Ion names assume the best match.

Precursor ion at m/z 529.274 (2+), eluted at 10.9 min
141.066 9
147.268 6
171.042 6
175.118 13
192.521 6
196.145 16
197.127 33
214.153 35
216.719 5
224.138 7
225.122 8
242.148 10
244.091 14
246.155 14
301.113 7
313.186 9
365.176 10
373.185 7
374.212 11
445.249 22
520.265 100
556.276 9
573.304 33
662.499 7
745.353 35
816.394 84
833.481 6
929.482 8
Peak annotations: y1 = 175.118; y2 = 246.155; y3 = 374.212; y4 = 445.249; y5 = 573.304; y6 = 745.353; y6²⁺ = 373.185; y7 = 816.394; y8 = 929.482; b2 = 242.148; b3 = 313.186; y5-NH3 = 556.276; b2-H2O = 224.138; b2-NH3 = 225.122; a2 = 214.153; precursor-H2O²⁺ = 520.265; int(AD[+57.0215]) = 244.091; int(D[+57.0215]Q) = 301.113
Proposed sequence: QLAD[+57.0215]QAQAR, probability 90%
Modified residues: carbamidomethylation on D4
Molecular formula: C42H72N16O16
Calculated mass: 1056.5312 Da
Taxon: Caenorhabditis elegans
Order not fixed by the main ion series: none

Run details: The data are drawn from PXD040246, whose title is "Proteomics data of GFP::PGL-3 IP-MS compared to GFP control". The sample comes from Caenorhabditis elegans. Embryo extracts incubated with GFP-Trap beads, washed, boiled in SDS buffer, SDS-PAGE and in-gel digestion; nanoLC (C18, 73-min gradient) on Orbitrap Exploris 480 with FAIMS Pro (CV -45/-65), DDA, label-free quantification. Sample conditions: material: embryos; treatment: heat stress (26 °C); extract: GFP-Trap immunoprecipitation. The protease used was trypsin. Instrument: Orbitrap Exploris 480, HCD.